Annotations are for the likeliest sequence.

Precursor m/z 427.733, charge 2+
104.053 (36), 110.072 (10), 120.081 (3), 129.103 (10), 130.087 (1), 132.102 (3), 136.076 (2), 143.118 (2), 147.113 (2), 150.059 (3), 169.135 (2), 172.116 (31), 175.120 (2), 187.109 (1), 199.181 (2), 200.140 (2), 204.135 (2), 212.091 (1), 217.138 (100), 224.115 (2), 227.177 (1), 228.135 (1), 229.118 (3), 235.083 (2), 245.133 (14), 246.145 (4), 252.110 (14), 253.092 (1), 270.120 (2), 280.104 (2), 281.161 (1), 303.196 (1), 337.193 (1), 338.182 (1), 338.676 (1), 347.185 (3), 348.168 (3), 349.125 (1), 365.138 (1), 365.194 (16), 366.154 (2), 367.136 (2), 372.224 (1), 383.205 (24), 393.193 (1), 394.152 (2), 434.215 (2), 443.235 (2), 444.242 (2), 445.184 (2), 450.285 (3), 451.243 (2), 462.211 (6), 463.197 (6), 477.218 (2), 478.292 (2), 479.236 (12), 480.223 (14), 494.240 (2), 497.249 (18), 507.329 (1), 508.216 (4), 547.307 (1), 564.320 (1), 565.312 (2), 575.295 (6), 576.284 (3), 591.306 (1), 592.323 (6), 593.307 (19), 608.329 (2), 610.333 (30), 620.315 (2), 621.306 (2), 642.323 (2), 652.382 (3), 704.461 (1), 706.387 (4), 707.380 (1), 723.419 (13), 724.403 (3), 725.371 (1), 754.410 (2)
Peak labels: 104.05: Imm-M, 110.07: Imm-H, 132.10: y1+, 199.18: internal II-CO, 217.14: a2+, 224.12: internal NH-CO, 227.18: internal II, 228.14: y2-H2O+, 229.12: y2-NH3+, 245.13: b2+, 246.15: y2+, 252.11: internal NH, 365.19: y3-H2O+, 366.15: internal NHN, 383.21: y3+, 479.24: y4-H2O+, 480.22: y4-NH3+, 497.25: y4+, 591.31: b5-H2O+, 593.31: y5-NH3+, 610.33: y5+, 706.39: y6-NH3+, 723.42: y6+
Leading candidate: MIINHNI
Confidence in the match: 0.99
Mods: none; Elemental formula: C37H63N11O10S; Calculated mass: 853.4480 Da; Explained intensity: 67%; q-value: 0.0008

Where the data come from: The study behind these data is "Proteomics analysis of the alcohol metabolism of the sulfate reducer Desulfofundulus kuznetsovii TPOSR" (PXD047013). Species: Desulfofundulus sp. TPOSR. Recorded for this sample: strain: TPOSR (DSM 110707); genome: GCF_011393055.1; material: cells; treatment: lactate (20 mM) as electron donor; time: mid-exponential phase. Proteins were digested with trypsin. Data were collected with HCD fragmentation on Orbitrap Exploris 480.